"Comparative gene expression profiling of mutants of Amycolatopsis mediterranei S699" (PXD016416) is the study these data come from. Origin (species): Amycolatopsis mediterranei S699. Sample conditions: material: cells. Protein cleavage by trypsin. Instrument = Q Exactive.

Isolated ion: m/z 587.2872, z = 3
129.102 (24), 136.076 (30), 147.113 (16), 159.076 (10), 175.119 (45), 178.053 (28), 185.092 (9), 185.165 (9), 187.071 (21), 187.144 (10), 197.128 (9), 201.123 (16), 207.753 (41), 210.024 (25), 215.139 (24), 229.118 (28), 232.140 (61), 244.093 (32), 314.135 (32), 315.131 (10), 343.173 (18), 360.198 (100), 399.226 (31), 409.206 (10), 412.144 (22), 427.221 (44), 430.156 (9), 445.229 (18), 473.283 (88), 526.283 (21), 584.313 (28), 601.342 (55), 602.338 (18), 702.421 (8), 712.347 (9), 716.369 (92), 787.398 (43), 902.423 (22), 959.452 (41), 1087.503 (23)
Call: ETTIVEGAGDADQIQGR
Conf.: very high
PTMs: none | Molecular formula: C71H118N22O30 | Theoretical neutral mass: 1758.8384 Da | Precursor mass error: +0.8 ppm | Intensity explained: 80% | Backbone bonds with an ion: 11 of 16 | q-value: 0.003 | Protein's organism: Amycolatopsis mediterranei
Peaks accounted for: 175.12 (y1), 232.14 (y2), 360.20 (y3), 473.28 (y4), 601.34 (y5), 716.37 (y6), 787.40 (y7), 902.42 (y8), 959.45 (y9), 1087.50 (y11), 445.23 (b4), 343.17 (y3-NH3), 584.31 (y5-NH3), 314.14 (b3-H2O), 427.22 (b4-H2O), 526.28 (b5-H2O), 712.35 (b7-H2O), 159.08 (int EG-CO), 187.07 (int EG), 187.14 (int TI-CO), 197.13 (int TI-H2O), 201.12 (int VE-CO), 215.14 (int TI), 229.12 (int VE), 244.09 (int DQ), 315.13 (int ADQ), 399.23 (int IVEG), 430.16 (int DADQ)